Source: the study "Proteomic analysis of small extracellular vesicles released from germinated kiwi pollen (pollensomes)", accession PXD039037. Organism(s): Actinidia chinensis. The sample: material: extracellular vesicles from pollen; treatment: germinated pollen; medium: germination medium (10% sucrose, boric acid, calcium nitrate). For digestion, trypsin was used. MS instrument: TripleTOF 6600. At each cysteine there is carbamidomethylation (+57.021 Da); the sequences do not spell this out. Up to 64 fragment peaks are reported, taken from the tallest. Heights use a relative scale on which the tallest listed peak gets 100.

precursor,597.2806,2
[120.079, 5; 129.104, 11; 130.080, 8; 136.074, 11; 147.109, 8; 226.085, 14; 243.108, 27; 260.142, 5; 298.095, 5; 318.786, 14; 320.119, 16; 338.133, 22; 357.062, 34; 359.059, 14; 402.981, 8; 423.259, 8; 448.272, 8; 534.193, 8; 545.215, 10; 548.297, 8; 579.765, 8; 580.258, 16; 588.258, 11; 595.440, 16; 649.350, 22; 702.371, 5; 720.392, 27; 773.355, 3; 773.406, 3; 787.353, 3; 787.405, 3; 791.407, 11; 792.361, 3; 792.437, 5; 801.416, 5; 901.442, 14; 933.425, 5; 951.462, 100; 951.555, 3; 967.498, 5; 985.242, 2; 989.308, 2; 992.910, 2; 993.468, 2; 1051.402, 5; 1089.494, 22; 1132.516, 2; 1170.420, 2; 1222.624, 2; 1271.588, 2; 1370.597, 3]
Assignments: y9 = 951.46, b2 = 243.11, y7 = 720.39, y6 = 649.35, b2-NH3 = 226.09, y1-H2O = 129.10, b5 = 545.22, y4 = 448.27, y7-H2O = 702.37, y8-H2O = 773.41
Hits:
* NQCAANSLTSK [90%]
Theoretical neutral mass: 1192.5506 Da; Error: -3.3 ppm; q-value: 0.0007; Neutral mass: 1192.547 Da; Order taken from the database: N1-Q2, C3-A4, N6-S7, L8-K11